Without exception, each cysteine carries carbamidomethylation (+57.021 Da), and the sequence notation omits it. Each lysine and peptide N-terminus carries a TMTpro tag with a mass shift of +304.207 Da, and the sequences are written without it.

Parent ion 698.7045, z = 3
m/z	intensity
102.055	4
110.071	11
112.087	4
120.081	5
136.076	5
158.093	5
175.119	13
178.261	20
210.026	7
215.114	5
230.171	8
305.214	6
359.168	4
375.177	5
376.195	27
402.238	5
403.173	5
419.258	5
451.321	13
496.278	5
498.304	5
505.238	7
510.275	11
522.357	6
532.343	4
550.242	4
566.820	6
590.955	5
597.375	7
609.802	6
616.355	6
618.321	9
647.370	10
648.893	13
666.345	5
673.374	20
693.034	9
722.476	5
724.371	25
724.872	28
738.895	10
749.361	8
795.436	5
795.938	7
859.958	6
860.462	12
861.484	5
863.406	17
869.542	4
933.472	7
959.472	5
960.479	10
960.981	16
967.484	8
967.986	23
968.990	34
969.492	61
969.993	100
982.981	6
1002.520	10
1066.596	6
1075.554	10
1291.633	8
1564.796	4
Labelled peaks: y1 +R (175.119), y4 +GSG (376.195), y5 +E (505.238), y6 +L (618.321), y7 +M (749.361), y8 +N (863.406), y10 +IV (1075.554), y12 +SE (1291.633), y13++ +R (724.371), b1 +N (419.258), b2 +I (532.343), b3 +D (647.370), b4++ +R (402.238), b6++ +SE (510.275), b7++ +I (566.820), b8++ +V (616.355), b9++ +N (673.374), b10++ +M (738.895), b11++ +L (795.436), b12++ +E (859.958), y1-NH3 (158.093), y2-NH3 (215.114), y4-NH3 (359.168), b6-NH3 (1002.520), parent-NH3+++ (693.034), imm E (102.055), imm R-NH3 (112.087), intact tag (305.214), y13++ isotope (724.872), b11++ isotope (795.938)
Possible peptides:
1) NIDRSEIVNMLEGSGR | 99%
Formula: C80[13C]7H149N25[15N]2O30S
Calculated monoisotopic mass: 2093.0860 Da
Mass error: +2.7 ppm
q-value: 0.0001
Protein: Ankyrin-1 (Ank1, Q02357)

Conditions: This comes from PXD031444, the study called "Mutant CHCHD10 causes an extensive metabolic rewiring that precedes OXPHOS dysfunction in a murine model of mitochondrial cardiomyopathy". The sample analysed here came from Mus musculus. Recorded for this sample: material: heart. Protease used: trypsin. Fragmentation was carried out by HCD, with Orbitrap Fusion Lumos as the instrument.